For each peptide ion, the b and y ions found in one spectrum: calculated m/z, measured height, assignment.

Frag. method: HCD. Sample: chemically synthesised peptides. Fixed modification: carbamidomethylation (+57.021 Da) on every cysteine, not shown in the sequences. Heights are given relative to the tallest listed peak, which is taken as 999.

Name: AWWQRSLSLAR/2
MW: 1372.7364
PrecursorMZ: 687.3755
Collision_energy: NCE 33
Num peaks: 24
175.119 999 y1
246.156 80 y2
258.124 559 b2
359.240 60 y3
401.748 40 y7²⁺
408.201 30 b6²⁺
444.203 80 b3
446.272 120 y4
465.778 50 y8²⁺
508.259 40 b8²⁺
558.817 150 y9²⁺
559.356 110 y5
564.801 20 b9²⁺
572.262 10 b4
646.388 370 y6
651.857 60 y10²⁺
728.363 100 b5
802.489 20 y7
815.395 50 b6
928.479 90 b7
1015.511 140 b8
1116.627 20 y9
1128.595 190 b9
1199.632 390 b10

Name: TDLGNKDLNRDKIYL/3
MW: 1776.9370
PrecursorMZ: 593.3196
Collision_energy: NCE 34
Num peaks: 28
132.102 270 y1
217.082 999 b2
295.165 819 y2
330.166 80 b3
387.187 40 b4
408.249 30 y3
461.261 20 y7²⁺
501.230 20 b5
517.803 100 y8²⁺
536.344 50 y4
575.317 60 y9²⁺
621.807 100 b11²⁺
629.325 20 b6
639.364 120 y10²⁺
685.855 500 b12²⁺
696.386 90 y11²⁺
724.896 599 y12²⁺
742.397 390 b13²⁺
744.352 120 b7
781.438 280 y13²⁺
807.472 30 y6
823.928 80 b14²⁺
838.952 120 y14²⁺
921.515 70 y7
1034.599 100 y8
1149.626 160 y9
1277.721 30 y10
1370.702 20 b12

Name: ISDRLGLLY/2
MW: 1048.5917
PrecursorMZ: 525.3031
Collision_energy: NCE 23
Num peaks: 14
182.081 999 y1
201.123 92 b2
295.165 418 y2
378.224 163 b7²⁺
408.249 10 y3
434.766 336 b8²⁺
465.271 10 y4
472.251 31 b4
585.336 41 b5
642.357 51 b6
755.441 510 b7
849.483 82 y7
868.525 510 b8
936.515 133 y8

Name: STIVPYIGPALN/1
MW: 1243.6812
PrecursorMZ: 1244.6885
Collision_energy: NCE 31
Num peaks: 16
133.061 76 y1
189.087 76 b2
246.145 392 y2
302.171 632 b3
317.182 38 y3
401.239 367 b4
414.235 936 y4
471.256 999 y5
498.292 101 b5
584.340 519 y6
661.356 126 b6
747.404 63 y7
774.440 76 b7
831.461 38 b8
844.456 873 y8
943.525 76 y9

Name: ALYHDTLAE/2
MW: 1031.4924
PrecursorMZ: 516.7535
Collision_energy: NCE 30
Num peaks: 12
148.060 999 y1
185.128 60 b2
219.098 589 y2
332.182 10 y3
351.166 30 b6²⁺
407.708 10 b7²⁺
485.251 80 b4
600.278 90 b5
701.325 410 b6
814.409 420 b7
848.378 40 y7
885.446 240 b8

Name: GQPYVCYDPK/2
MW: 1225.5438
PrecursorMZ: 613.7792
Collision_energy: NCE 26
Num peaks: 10
186.087 310 b2
244.166 420 y2
359.193 10 y3
521.239 999 y8²⁺
522.256 20 y4
545.272 10 b5
682.286 80 y5
781.355 110 y6
944.418 50 y7
1041.471 829 y8

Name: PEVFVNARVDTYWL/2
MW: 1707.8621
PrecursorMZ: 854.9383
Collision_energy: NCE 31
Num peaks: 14
227.103 999 b2
326.171 729 b3
457.248 20 b8²⁺
473.239 320 b4
572.308 80 b5
686.351 30 b6
757.388 50 b7
952.489 290 y7
1023.526 270 y8
1137.569 709 y9
1236.637 400 y10
1383.706 360 y11
1482.774 170 y12
1611.817 30 y13

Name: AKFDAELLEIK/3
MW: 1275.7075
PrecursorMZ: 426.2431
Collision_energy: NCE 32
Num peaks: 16
147.113 649 y1
200.139 210 b2
231.621 30 b4²⁺
251.665 70 y4²⁺
260.197 999 y2
267.140 20 b5²⁺
308.207 40 y5²⁺
347.208 60 b3
389.239 360 y3
462.235 300 b4
502.324 939 y4
533.272 250 b5
615.408 460 y5
662.314 350 b6
744.450 60 y6
775.398 90 b7

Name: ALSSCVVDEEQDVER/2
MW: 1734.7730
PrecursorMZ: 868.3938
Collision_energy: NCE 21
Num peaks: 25
175.119 105 y1
185.128 105 b2
272.160 53 b3
304.162 210 y2
403.230 105 y3
518.257 210 y4
519.223 105 b5
618.292 315 b6
646.315 210 y5
717.360 368 b7
732.817 210 y12²⁺
775.358 263 y6
776.333 526 y13²⁺
832.387 158 b8
904.401 263 y7
961.430 105 b9
1019.428 999 y8
1090.472 105 b10
1118.496 894 y9
1217.564 315 y10
1218.531 158 b11
1377.595 158 y11
1432.626 53 b13
1464.627 53 y12
1551.659 105 y13